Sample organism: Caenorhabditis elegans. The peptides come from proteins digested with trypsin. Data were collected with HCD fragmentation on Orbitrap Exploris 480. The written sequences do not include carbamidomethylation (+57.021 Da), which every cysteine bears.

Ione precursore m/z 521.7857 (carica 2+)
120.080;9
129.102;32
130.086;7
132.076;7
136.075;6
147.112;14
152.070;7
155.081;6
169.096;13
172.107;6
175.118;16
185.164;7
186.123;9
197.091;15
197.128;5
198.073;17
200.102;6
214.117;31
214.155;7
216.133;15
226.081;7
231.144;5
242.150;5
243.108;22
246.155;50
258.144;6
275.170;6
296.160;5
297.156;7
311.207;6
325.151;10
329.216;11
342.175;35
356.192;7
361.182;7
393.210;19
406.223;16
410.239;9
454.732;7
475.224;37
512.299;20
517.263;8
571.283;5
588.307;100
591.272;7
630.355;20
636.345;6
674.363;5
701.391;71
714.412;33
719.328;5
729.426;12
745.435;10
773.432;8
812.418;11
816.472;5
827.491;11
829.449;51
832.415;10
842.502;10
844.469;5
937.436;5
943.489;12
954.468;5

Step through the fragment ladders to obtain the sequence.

Converting the precursor at m/z 521.7857 (2+) to neutral mass gives 1041.557 Da.

The y-ion series, read from the C-terminus, with a start of 19.018 (water plus a proton):
y1 175.118: +156.100 = R
y2 246.155: +71.037 = A
y3 361.182: +115.027 = D
y4 475.224: +114.042 = N
y5 588.307: +113.083 = L/I
y6 701.391: +113.084 = L/I
y7 829.449: +128.058 = Q
y8 943.489: +114.040 = N
Spacing between the final y ion and MH+: 99.08 = V

b series, reading in from the N-terminus, initial value a proton (1.007):
b2 214.117: +213.110 = possibly G + R, or N + V
b3 342.175: +128.058 = Q

VNQILNDAR is the matched peptide, and its calculated mass is 1041.557 Da. Note that the steps do not separate L from I.

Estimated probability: 0.99
Peak identities: y1 (175.118), a2 (186.123), b2-NH3 (197.091), b2 (214.117), internal QI-CO (214.155), internal QI (242.150), internal NQ (243.108), y2 (246.155), b3-NH3 (325.151), b3 (342.175), internal NQI (356.192), y3 (361.182), y7-H2O++ (406.223), y4 (475.224), y5-NH3 (571.283), y5 (588.307), y6 (701.391), y7-NH3 (812.418), y7 (829.449), y8 (943.489)